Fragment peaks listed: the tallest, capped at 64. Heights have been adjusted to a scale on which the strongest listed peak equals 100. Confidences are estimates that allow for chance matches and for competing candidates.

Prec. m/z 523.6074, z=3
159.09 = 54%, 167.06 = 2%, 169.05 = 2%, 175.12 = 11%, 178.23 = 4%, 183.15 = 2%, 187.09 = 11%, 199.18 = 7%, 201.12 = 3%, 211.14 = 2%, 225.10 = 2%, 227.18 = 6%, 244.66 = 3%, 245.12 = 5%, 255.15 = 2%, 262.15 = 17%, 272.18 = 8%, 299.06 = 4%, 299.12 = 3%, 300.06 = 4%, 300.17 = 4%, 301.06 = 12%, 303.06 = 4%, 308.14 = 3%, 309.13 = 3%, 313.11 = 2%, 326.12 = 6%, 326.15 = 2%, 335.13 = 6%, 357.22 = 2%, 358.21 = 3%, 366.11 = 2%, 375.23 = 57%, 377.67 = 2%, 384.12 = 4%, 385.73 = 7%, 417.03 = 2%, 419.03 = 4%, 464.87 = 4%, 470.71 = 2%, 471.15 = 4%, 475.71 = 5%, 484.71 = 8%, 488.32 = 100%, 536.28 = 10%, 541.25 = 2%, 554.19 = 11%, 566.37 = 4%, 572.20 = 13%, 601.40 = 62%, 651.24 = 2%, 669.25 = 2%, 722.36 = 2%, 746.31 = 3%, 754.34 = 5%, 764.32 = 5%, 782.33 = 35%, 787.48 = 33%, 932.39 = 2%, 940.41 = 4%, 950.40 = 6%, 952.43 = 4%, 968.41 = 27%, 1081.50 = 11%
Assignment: C(mmts)PHSTPLWLLLSR [very strong]
Matched intensity: 85% | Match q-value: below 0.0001 | Protein: Pre-mRNA-processing factor 6 (Prpf6, Q91YR7) | Location: 739-751 | Order not fixed by the main ion series: C1-H3
Explained peaks:
ion	m/z
y1 +R	175.12
y2 +S	262.15
y3 +L	375.23
y4 +L	488.32
y4++	244.66
y5 +L	601.40
y6 +W	787.48
b3 +C(mmts)PH	384.12
b4 +S	471.15
b5 +T	572.20
b6 +P	669.25
b6++	335.13
b7 +L	782.33
b8 +W	968.41
b8++	484.71
b9 +L	1081.50
b9++	541.25
y2-NH3	245.12
y3-H2O	357.22
y3-NH3	358.21
y6-NH3++	385.73
b3-H2O	366.11
b5-H2O	554.19
b6-H2O	651.24
b6-H2O++	326.12
b7-H2O	764.32
b8-H2O	950.40
b8-H2O++	475.71
a7	754.34
a8	940.41
internal PL-CO	183.15
internal LL-CO	199.18
internal LS	201.12
internal PL	211.14
internal HS	225.10
internal LL	227.18
internal LW-CO	272.18
internal LW	300.17
internal HST-H2O	308.14
internal HST	326.15
immonium W	159.09

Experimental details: Biological source: Mus musculus. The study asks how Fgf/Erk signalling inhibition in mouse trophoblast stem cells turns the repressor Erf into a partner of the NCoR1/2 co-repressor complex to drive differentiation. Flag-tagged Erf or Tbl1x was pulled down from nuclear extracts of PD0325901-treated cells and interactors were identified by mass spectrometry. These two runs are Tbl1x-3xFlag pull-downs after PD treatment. Sample details: strain: TSGFP trophoblast stem cell line; material: trophoblast stem cells; genotype: Tbl1x-3xFlag overexpression; treatment: PD0325901; dose: 3 µM; extract: anti-FLAG co-immunoprecipitation of nuclear extract, on-bead digest; method: Orbitrap Fusion Lumos. Digestion enzyme: trypsin. The experiment used HCD for fragmentation.